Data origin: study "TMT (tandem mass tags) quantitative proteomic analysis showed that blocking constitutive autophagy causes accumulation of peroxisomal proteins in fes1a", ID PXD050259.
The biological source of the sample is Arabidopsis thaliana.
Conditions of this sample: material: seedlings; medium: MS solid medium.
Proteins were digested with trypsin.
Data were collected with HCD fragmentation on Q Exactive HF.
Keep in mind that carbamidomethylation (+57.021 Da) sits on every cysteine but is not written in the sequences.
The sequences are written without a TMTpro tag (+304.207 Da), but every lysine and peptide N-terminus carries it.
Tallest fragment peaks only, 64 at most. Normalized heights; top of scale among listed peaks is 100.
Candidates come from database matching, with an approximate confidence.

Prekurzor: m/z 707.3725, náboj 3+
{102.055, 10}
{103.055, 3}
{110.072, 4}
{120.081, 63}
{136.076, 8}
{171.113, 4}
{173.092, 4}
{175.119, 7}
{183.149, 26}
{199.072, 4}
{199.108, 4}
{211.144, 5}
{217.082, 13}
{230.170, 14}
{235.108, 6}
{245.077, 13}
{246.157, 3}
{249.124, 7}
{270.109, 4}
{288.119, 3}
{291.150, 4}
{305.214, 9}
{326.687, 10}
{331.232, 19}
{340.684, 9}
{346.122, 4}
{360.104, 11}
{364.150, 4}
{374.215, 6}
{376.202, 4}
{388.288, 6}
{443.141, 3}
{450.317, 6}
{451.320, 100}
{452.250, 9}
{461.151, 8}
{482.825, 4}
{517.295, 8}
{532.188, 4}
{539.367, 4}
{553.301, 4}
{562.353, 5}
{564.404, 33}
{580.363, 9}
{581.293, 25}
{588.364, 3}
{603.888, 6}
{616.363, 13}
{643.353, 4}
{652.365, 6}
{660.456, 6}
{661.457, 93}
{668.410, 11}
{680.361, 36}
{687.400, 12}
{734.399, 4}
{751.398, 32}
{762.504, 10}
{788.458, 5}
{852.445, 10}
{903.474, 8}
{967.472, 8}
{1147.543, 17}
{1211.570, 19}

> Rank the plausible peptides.
M[+15.9949]EVATDEDFTPIK (confidence 99%)

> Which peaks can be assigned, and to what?
E immonium = 102.055 | F immonium = 120.081 | internal-VA = 171.113 | internal-AT = 173.092 | internal-PI-CO = 183.149 | internal-TD-H2O = 199.072 | internal-TP = 199.108 | internal-PI = 211.144 | internal-TD = 217.082 | internal-DE = 245.077 | internal-FT = 249.124 | internal-ATD-H2O = 270.109 | internal-ATD = 288.119 | cleaved tag = 305.214 | y3 2+ = 331.232 | internal-TDE = 346.122 | internal-DED = 360.104 | internal-DFT = 364.150 | y1 = 451.320 | b1 = 452.250 | internal-TDED = 461.151 | b2-CH4SO = 517.295 | a2 = 553.301 | y2 = 564.404 | b2 = 581.293 | b3-CH4SO = 616.363 | a3 = 652.365 | y3 = 661.457 | b3 = 680.361 | b4-CH4SO = 687.400 | b4 = 751.398 | y4 = 762.504 | b5 = 852.445 | b6-CH4SO = 903.474 | b6 = 967.472 | b8-CH4SO = 1147.543